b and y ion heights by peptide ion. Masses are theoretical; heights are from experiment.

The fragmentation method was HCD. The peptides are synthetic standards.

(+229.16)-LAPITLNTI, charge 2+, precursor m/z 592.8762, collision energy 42
132.102;10% (y_1)
233.150;12% (y_2)
343.254;33% (b_1)
414.291;100% (b_2)
511.344;12% (b_3)
624.428;44% (b_4)
725.476;41% (b_5)
838.560;6% (b_6)
952.603;3% (b_7)

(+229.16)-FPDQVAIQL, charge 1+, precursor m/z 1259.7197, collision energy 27
260.160;2% (y_2)
373.245;1% (y_3)
377.239;50% (b_1)
474.291;2% (b_2)
543.350;1% (y_5)
589.318;97% (b_3)
671.409;1% (y_6)
717.377;34% (b_4)
816.445;69% (b_5)
883.488;34% (y_8)
887.482;81% (b_6)
1000.567;100% (b_7)
1128.625;51% (b_8)

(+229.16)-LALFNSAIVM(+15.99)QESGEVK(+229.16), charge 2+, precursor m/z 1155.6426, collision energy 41
343.254;68% (b_1)
376.276;62% (y_1)
414.291;100% (b_2)
475.344;26% (y_2)
527.375;64% (b_3)
604.387;4% (y_3)
661.408;22% (y_4)
674.444;36% (b_4)
748.440;32% (y_5)
788.487;29% (b_5)
875.519;37% (b_6)
877.483;14% (y_6)
946.556;47% (b_7)
1005.541;13% (y_7)
1059.640;32% (b_8)
1158.708;14% (b_9)

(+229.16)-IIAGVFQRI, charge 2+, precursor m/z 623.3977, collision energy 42
132.102;4% (y_1)
288.203;10% (y_2)
343.254;100% (b_1)
416.262;7% (y_3)
456.338;44% (b_2)
527.375;28% (b_3)
557.850;8% (b_8++)
563.330;6% (y_4)
584.397;100% (b_4)
662.398;1% (y_5)
683.465;77% (b_5)
719.420;13% (y_6)
790.457;54% (y_7)
830.534;20% (b_6)
903.541;41% (y_8)
958.592;8% (b_7)

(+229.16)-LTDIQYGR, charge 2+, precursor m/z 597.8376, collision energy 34
175.119;30% (y_1)
232.140;5% (y_2)
343.254;28% (b_1)
395.204;5% (y_3)
444.302;6% (b_2)
559.329;100% (b_3)
636.346;84% (y_5)
672.413;30% (b_4)
751.373;5% (y_6)
800.472;35% (b_5)
852.421;25% (y_7)
963.535;7% (b_6)
1020.556;9% (b_7)

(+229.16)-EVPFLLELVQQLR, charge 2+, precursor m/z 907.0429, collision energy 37
175.119;16% (y_1)
288.203;3% (y_2)
359.213;100% (b_1)
416.262;3% (y_3)
458.281;56% (b_2)
555.334;3% (b_3)
556.345;1% (y_9++)
643.389;4% (y_5)
702.402;12% (b_4)
756.473;12% (y_6)
815.486;15% (b_5)
885.515;9% (y_7)
928.570;6% (b_6)
998.599;10% (y_8)
1057.613;12% (b_7)
1111.683;7% (y_9)
1170.697;6% (b_8)
1258.752;5% (y_10)
1269.766;4% (b_9)
1355.805;66% (y_11)
1397.824;1% (b_10)
1454.873;10% (y_12)

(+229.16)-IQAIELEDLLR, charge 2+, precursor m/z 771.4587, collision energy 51
175.119;100% (y_1)
288.203;12% (y_2)
343.254;52% (b_1)
401.287;40% (y_3)
471.313;73% (b_2)
516.314;8% (y_4)
542.350;65% (b_3)
645.357;1% (y_5)
655.434;23% (b_4)
758.441;4% (y_6)
784.477;27% (b_5)
887.483;2% (y_7)
897.561;2% (b_6)
1141.630;1% (b_8)

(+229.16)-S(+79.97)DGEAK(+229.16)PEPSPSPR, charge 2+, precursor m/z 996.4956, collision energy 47
175.119;27% (y_1)
272.172;30% (y_2)
359.204;4% (y_3)
456.257;26% (y_4)
512.195;3% (b_2)
543.289;4% (y_5)
612.351;3% (y_9++)
640.341;100% (y_6)
647.869;2% (y_10++)
740.901;3% (y_12++)
769.384;3% (y_7)
798.415;2% (y_13++)
866.437;21% (y_8)
1223.695;3% (y_9)
1480.796;3% (y_12)

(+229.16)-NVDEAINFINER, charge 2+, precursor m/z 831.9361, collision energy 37
175.119;72% (y_1)
304.162;10% (y_2)
344.213;79% (b_1)
418.204;14% (y_3)
443.282;31% (b_2)
531.289;10% (y_4)
558.308;93% (b_3)
678.357;14% (y_5)
687.351;52% (b_4)
758.388;100% (b_5)
792.400;24% (y_6)
871.472;52% (b_6)
905.484;14% (y_7)
976.521;41% (y_8)
985.515;66% (b_7)
1105.564;90% (y_9)
1132.584;31% (b_8)
1220.591;41% (y_10)
1245.668;10% (b_9)
1319.659;28% (y_11)
1359.711;3% (b_10)
1488.753;17% (b_11)

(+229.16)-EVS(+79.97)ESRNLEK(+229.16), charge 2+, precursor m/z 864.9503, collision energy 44
359.213;100% (b_1)
376.276;62% (y_1)
458.281;37% (b_2)
488.293;24% (y_6++)
505.318;27% (y_2)
618.402;17% (y_3)
732.445;23% (y_4)
975.578;19% (y_6)

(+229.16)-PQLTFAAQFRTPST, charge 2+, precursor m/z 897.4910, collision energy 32
207.098;4% (y_2)
304.150;52% (y_3)
327.223;2% (b_1)
405.198;22% (y_4)
455.282;85% (b_2)
561.299;10% (y_5)
568.366;67% (b_3)
669.413;41% (b_4)
695.396;100% (b_10++)
708.367;15% (y_6)
745.919;60% (b_11++)
816.482;36% (b_5)
836.426;15% (y_7)
837.962;51% (b_13++)
887.519;50% (b_6)
907.463;27% (y_8)
958.556;33% (b_7)
978.500;28% (y_9)
1086.615;30% (b_8)
1125.569;33% (y_10)
1226.616;50% (y_11)
1233.683;13% (b_9)
1339.700;28% (y_12)
1467.759;13% (y_13)